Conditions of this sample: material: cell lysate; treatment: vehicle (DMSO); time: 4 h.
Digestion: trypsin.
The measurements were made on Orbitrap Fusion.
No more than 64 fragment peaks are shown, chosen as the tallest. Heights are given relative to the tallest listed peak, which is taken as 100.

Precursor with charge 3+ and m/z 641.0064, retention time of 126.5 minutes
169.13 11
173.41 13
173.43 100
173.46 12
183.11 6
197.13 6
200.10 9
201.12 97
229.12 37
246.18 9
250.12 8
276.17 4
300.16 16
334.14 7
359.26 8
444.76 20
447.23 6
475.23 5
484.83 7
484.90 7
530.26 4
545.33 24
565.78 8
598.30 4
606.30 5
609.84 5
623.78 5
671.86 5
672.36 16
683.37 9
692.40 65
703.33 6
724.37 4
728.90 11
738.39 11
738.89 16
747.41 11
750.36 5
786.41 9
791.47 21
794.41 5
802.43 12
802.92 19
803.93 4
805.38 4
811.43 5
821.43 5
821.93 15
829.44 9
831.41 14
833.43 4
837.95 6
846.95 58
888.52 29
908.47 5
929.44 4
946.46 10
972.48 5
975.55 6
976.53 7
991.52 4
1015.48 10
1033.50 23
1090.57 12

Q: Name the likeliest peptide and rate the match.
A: {"DLAQQFKDSPVFGELVK": 0.99}

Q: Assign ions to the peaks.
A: a2 201.12; y6 692.40; y15 2+ 846.95; b2 229.12; y8 888.52; y5 545.33; b9 1033.50; y7 791.47; y8 2+ 444.76; y14-NH3 2+ 802.92; y13-NH3 2+ 738.89; b3 300.16; y10 1090.57; y14-H2O 2+ 802.43; y13-H2O 2+ 738.39; y13 2+ 747.41; internal PV-CO 169.13; b8 946.46; b9-H2O 1015.48; y2 246.18; y12 2+ 683.37; internal AQ 200.10; y3 359.26; b10 2+ 565.78; internal FGE 334.14; internal PV 197.13; b6 703.33; y15-H2O 2+ 837.95; y9 975.55; y14 2+ 811.43; internal AQQF 475.23; y11 2+ 609.84; b11-H2O 2+ 606.30; internal PVFGE 530.26; b8-NH3 929.44; internal FK 276.17

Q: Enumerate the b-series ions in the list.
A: b2, b3, b6, b8, b9 and b10.

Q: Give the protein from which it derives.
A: Zinc-ribbon domain-containing protein (CLOSTASPAR_03546, C0D2Q7, [Clostridium] asparagiforme), residues 379 to 395.